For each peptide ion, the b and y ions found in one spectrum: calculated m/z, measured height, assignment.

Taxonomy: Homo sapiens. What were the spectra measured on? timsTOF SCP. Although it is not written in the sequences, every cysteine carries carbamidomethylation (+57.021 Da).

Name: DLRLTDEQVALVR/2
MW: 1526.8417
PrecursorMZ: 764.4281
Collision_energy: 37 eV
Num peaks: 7
385.219 77 b3
387.271 95 y3
458.309 11 y4
498.303 71 b4
685.436 66 y6
714.378 44 b6
814.478 100 y7

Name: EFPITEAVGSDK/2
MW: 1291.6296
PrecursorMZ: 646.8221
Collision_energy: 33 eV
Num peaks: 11
277.118 36 b2
349.172 77 y3
374.171 79 b3
406.193 97 y4
487.255 85 b4
505.262 17 y5
576.299 80 y6
705.341 93 y7
806.389 100 y8
919.473 66 y9
1016.526 64 y10

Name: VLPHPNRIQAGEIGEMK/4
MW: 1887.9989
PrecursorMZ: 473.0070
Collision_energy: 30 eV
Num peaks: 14
278.153 54 y2
407.196 44 y3
407.738 61 b7^2
464.217 100 y4
577.301 50 y5
592.338 29 b11^2
616.327 32 y11^2
656.860 31 b12^2
673.348 55 y12^2
706.344 46 y6
721.875 71 y13^2
763.365 13 y7
834.403 20 y8
838.930 36 y15^2

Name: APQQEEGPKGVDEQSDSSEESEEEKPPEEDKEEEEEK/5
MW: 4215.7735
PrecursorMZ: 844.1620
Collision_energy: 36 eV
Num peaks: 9
483.238 7 b9^2
554.257 60 b5
663.283 41 y5
744.323 62 y12^2
792.326 49 y6
935.409 100 b18^2
1001.934 72 y16^2
1109.972 55 y18^2
1487.638 58 y12

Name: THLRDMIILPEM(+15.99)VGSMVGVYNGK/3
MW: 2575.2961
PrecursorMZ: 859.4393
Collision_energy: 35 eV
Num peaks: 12
239.114 72 b2
490.771 70 b8^2
547.313 100 b9^2
580.309 74 y5
637.330 36 y6
733.878 23 b12^2
742.350 43 y14^2
783.413 67 b13^2
798.892 47 y15^2
980.535 36 b8
1011.493 13 y10
1048.539 18 b19^2

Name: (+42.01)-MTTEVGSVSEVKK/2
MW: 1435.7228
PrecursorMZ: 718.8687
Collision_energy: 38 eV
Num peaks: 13
275.106 100 b2
275.208 76 y2
374.276 46 y3
376.154 12 b3
505.196 99 b4
590.351 92 y5
604.265 83 b5
689.419 49 y6
776.451 51 y7
833.473 29 y8
932.541 53 y9
1061.584 56 y10
1162.631 44 y11

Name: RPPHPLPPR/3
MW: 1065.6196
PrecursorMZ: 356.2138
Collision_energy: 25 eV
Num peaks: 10
254.161 16 b2
272.172 60 y2
351.214 27 b3
358.714 29 y6^2
369.224 100 y3
482.309 67 y4
488.273 61 b4
579.361 48 y5
716.420 20 y6
910.526 11 y8

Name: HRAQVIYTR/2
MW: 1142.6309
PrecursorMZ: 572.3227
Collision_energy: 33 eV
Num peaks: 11
294.167 58 b2
365.204 77 b3
439.230 86 y3
493.263 23 b4
552.314 62 y4
592.331 64 b5
651.382 100 y5
705.415 59 b6
779.441 58 y6
850.478 43 y7
868.479 36 b7